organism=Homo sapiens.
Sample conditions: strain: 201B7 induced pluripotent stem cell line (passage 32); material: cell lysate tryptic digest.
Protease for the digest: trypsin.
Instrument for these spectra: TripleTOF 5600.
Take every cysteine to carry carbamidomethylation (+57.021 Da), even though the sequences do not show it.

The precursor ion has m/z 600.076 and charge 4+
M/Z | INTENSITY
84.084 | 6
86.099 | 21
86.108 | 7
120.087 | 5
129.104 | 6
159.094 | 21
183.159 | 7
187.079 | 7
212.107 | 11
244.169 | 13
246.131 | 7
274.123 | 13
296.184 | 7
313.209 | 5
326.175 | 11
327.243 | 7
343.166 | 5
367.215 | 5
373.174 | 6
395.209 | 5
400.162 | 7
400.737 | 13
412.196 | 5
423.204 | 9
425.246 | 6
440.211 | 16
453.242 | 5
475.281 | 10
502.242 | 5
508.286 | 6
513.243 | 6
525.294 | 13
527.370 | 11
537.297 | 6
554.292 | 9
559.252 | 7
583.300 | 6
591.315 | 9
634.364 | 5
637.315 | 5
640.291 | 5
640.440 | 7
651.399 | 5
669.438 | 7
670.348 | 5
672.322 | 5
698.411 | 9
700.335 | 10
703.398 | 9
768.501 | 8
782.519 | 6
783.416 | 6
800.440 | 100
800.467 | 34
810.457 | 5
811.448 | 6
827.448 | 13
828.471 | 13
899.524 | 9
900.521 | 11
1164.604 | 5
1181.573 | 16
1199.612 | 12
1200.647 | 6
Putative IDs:
1) KVVSLNGELGDSWIVPLDNLTK (confidence 90%)
Molecular formula: C108H177N27O34
Bonds covered: 8 of 21
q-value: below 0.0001
Source protein: Podocalyxin (PODXL, O00592)
Species: Homo sapiens
Observed mass: 2396.275 Da
Order not shown by the fragments: K1-V3, S4-G7, L9-S12, W13-I14, L17-D18, N19-K22
Assignments: 86.099 is immonium L/I, 159.094 is immonium W, 327.243 is b3, 400.737 is y7^2, 440.211 is int. PLDN, 475.281 is y4, 591.315 is b12-18^2, 634.364 is y11-18^2, 698.411 is b7, 703.398 is y6, 783.416 is y7-17, 800.440 is y7, 827.448 is b8, 899.524 is y8, 1199.612 is b12